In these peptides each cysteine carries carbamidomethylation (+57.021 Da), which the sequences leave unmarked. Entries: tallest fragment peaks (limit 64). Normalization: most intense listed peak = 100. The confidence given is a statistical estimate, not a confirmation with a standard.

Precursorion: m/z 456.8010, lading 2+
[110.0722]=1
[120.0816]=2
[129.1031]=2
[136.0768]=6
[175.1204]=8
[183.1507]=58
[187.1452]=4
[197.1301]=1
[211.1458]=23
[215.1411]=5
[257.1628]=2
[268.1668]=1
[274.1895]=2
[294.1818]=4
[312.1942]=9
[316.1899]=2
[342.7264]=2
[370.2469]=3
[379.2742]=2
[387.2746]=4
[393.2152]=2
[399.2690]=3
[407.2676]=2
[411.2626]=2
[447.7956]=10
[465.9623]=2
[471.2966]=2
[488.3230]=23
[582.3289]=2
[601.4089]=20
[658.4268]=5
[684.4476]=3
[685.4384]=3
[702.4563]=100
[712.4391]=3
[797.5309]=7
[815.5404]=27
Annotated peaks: 702.4563 -> y6, 183.1507 -> a2, 815.5404 -> y7, 488.3230 -> y4, 211.1458 -> b2, 601.4089 -> y5, 447.7956 -> parent-H2O 2+, 312.1942 -> b3, 175.1204 -> y1, 797.5309 -> y7-H2O, 215.1411 -> int. LT, 187.1452 -> int. LT-CO, 387.2746 -> y3, 294.1818 -> b3-H2O, 399.2690 -> y7-H2O 2+, 684.4476 -> y6-H2O, 370.2469 -> y3-NH3, 407.2676 -> b4-H2O, 257.1628 -> y2-NH3, 274.1895 -> y2, 316.1899 -> int. TIT, 342.7264 -> y6-H2O 2+, 471.2966 -> y4-NH3, 197.1301 -> int. LT-H2O
First choice: PLTITLVR, 99%
Modified residues: none
Elemental formula: C42H77N11O11
Precursor mass error: +7.7 ppm
Share of listed intensity explained: 91%
Measured neutral mass: 911.587 Da

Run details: The biological material was derived from Homo sapiens. Precursor fragmentation: HCD.